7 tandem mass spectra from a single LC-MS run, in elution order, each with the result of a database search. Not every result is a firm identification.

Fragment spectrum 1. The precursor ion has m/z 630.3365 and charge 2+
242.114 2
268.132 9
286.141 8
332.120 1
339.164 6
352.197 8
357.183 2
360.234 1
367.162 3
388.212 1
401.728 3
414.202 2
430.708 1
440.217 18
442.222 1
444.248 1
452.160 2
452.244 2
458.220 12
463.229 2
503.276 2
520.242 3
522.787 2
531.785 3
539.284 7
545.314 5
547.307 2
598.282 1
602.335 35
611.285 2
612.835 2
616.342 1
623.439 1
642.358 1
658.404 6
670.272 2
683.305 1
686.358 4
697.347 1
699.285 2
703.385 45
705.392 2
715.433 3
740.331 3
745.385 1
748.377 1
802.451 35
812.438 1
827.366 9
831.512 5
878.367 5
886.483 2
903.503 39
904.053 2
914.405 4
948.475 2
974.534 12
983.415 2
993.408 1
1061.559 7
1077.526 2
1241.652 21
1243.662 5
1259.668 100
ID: (fo)-GLSATVTGGQKGR
Reliability: good
Elemental formula: C51H90N18O19
Intensity explained: 75%
Backbone bonds with an ion: 8 of 12
Marked peaks: 268.132 -> b3-H2O, 286.141 -> b3, 339.164 -> b4-H2O, 352.197 -> y7++, 357.183 -> b4, 360.234 -> y3, 401.728 -> y8++, 440.217 -> b5-H2O, 458.220 -> b5, 539.284 -> b6-H2O, 545.314 -> y5, 602.335 -> y6, 686.358 -> y7-NH3, 697.347 -> b8-H2O, 703.385 -> y7, 802.451 -> y8, 886.483 -> y9-NH3, 903.503 -> y9, 974.534 -> y10, 1061.559 -> y11, 1259.668 -> precursor

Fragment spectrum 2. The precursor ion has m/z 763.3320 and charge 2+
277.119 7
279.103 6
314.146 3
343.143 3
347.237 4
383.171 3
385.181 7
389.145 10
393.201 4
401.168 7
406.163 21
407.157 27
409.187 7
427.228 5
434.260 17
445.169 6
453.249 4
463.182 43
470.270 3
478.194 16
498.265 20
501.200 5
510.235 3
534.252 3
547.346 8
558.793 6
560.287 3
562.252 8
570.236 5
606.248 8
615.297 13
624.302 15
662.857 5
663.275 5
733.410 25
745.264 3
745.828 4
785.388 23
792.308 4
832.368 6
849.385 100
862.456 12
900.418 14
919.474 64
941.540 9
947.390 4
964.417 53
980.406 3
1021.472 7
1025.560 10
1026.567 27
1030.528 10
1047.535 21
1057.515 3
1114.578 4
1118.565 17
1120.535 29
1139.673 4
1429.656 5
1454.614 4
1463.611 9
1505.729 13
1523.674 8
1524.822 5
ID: (fo)-TFEGVDPQNTSM(ox)R
Reliability: good
Elemental formula: C62H96N18O25S
Intensity explained: 37%
Backbone bonds with an ion: 7 of 12
Marked peaks: 277.119 -> b2, 401.168 -> internal-EGVD, 406.163 -> b3, 409.187 -> y3, 445.169 -> b4-H2O, 463.182 -> b4, 510.235 -> y4, 562.252 -> b5, 785.388 -> y7-CH4SO, 832.368 -> y7-NH3, 849.385 -> y7, 900.418 -> y8-CH4SO, 947.390 -> y8-NH3, 964.417 -> y8

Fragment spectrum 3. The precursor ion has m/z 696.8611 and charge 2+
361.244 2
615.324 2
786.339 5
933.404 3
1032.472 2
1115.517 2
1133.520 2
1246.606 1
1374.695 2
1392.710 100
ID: (fo)-RTAAENDFVTLK
Reliability: speculative
Marked peaks: 361.244 -> y3, 786.339 -> b7, 933.404 -> b8, 1032.472 -> b9, 1115.517 -> b10-H2O, 1133.520 -> b10, 1246.606 -> b11, 1392.710 -> precursor

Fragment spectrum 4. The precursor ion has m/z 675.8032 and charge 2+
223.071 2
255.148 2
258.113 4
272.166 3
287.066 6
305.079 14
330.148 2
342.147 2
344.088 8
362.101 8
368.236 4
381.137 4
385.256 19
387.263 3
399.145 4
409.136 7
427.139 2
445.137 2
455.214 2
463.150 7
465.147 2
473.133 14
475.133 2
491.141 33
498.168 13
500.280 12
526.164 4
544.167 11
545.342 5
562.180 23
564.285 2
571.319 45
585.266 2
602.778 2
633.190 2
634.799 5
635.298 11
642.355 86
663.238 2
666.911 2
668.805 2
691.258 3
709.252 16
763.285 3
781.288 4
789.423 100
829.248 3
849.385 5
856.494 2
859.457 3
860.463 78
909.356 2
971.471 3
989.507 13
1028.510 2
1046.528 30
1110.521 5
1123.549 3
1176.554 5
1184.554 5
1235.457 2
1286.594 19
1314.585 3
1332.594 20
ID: (fo)-EM(ox)GEAFAADIPR
Reliability: good
Elemental formula: C57H87N15O21S
Intensity explained: 74%
Backbone bonds with an ion: 8 of 11
Marked peaks: 255.148 -> y2-NH3, 287.066 -> b2-H2O, 305.079 -> b2, 344.088 -> b3-H2O, 362.101 -> b3, 385.256 -> y3, 463.150 -> a4, 473.133 -> b4-H2O, 491.141 -> b4, 500.280 -> y4, 544.167 -> b5-H2O, 562.180 -> b5, 571.319 -> y5, 642.355 -> y6, 709.252 -> b6, 789.423 -> y7, 860.463 -> y8, 989.507 -> y9, 1028.510 -> y10-H2O, 1046.528 -> y10

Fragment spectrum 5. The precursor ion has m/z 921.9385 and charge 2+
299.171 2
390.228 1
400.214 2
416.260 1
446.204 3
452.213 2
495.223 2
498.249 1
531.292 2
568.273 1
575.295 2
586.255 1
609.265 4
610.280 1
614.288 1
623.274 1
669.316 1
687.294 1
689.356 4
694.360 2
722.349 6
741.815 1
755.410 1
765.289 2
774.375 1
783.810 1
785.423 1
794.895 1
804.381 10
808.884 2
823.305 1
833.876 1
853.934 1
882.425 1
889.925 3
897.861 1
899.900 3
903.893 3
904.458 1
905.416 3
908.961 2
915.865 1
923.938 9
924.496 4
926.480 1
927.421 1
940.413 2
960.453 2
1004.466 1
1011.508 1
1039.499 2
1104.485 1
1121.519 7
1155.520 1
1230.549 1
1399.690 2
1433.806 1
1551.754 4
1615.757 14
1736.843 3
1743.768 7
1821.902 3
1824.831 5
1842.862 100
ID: VQAM(ox)YIW(diox)VDGTGEGLR
Reliability: good
Elemental formula: C80H123N21O27S
Intensity explained: 66%
Backbone bonds with an ion: 10 of 15
Marked peaks: 299.171 -> b3, 446.204 -> b4, 495.223 -> internal-YIW(diox), 531.292 -> y5, 609.265 -> b5, 689.356 -> y7, 694.360 -> a6, 722.349 -> b6, 804.381 -> y8, 940.413 -> b7, 1039.499 -> b8, 1104.485 -> y10-NH3, 1121.519 -> y10, 1615.757 -> y14, 1743.768 -> y15, 1842.862 -> precursor

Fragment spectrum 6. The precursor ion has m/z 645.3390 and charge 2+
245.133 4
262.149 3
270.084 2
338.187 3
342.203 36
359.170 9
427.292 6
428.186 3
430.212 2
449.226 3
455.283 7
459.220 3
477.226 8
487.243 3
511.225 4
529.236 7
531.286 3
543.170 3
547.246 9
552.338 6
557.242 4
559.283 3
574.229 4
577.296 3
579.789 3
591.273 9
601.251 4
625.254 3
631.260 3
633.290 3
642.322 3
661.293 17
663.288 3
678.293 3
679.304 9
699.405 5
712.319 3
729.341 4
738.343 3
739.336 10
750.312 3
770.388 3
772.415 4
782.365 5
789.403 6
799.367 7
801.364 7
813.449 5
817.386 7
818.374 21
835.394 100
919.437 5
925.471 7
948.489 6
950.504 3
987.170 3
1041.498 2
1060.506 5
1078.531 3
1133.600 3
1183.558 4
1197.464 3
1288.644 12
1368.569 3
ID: IVEIPFNST(fo)NK
Reliability: speculative
Alternative assignments: IVEIPFNS(fo)TNK (speculative); IVEIPFNSTNK(fo) (speculative)
The doubt is over which residue is modified.
Marked peaks under the best match: 342.203 -> b3, 359.170 -> internal-PFN, 427.292 -> a4, 455.283 -> b4, 459.220 -> y4-H2O, 477.226 -> y4, 552.338 -> b5, 579.789 -> y10-H2O++, 591.273 -> y5, 699.405 -> b6, 738.343 -> y6, 813.449 -> b7, 817.386 -> y7-H2O, 818.374 -> y7-NH3, 835.394 -> y7, 948.489 -> y8, 1060.506 -> y9-NH3

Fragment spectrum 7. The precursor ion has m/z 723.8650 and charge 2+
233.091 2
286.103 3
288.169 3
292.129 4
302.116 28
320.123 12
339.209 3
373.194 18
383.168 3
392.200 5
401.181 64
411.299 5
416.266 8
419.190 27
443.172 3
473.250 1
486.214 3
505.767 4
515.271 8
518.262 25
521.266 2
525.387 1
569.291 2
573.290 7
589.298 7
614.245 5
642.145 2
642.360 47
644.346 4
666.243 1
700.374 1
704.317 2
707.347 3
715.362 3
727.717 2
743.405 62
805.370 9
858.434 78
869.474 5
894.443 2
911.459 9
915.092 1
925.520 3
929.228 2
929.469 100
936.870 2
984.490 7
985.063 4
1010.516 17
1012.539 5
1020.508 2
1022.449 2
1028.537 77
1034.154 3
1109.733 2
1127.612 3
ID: (fo)-GFSVVADTPELQR
Reliability: good
Elemental formula: C63H99N17O22
Intensity explained: 83%
Backbone bonds with an ion: 8 of 12
Marked peaks: 233.091 -> b2, 292.129 -> a3, 302.116 -> b3-H2O, 320.123 -> b3, 401.181 -> b4-H2O, 416.266 -> y3, 419.190 -> b4, 505.767 -> y9-H2O++, 518.262 -> b5, 589.298 -> b6, 642.360 -> y5, 704.317 -> b7, 715.362 -> precursor-NH3++, 743.405 -> y6, 805.370 -> b8, 858.434 -> y7, 911.459 -> y8-H2O, 929.469 -> y8, 1010.516 -> y9-H2O, 1028.537 -> y9, 1127.612 -> y10

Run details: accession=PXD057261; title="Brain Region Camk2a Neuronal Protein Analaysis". Organism: Mus musculus. Protein cleavage by trypsin. Measured on timsTOF Pro.